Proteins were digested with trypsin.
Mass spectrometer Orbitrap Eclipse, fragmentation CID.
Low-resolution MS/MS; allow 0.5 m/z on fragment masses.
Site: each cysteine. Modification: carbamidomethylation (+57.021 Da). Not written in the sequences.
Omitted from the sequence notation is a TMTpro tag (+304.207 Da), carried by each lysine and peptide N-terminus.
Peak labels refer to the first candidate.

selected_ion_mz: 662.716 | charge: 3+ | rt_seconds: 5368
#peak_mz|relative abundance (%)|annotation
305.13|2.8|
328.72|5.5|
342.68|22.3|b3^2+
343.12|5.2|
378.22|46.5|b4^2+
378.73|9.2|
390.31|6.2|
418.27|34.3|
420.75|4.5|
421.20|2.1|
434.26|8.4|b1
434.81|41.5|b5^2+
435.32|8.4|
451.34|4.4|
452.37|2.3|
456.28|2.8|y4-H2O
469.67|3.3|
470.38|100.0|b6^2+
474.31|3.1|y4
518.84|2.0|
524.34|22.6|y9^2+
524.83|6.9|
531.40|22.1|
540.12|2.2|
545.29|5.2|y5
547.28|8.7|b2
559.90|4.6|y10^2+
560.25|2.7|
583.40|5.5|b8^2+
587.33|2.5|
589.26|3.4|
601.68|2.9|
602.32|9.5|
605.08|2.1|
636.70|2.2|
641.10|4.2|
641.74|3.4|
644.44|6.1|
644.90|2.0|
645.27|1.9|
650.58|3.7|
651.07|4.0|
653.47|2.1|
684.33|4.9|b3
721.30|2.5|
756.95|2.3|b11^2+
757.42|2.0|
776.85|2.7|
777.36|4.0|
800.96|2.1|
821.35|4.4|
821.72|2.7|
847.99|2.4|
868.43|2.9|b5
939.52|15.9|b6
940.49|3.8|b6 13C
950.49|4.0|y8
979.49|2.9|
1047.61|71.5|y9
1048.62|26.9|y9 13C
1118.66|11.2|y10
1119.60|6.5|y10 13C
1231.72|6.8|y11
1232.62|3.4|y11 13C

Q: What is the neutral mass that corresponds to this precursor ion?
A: In daltons, 1985.126, from (m/z − 1.00728) × 3.

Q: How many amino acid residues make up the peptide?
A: 15 amino acid residues.

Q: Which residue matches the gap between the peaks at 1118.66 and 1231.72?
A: The match is leucine or isoleucine (L/I): gap 113.06, residue mass 113.08.

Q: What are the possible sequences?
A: ELHALAPEYIASLVR, very strong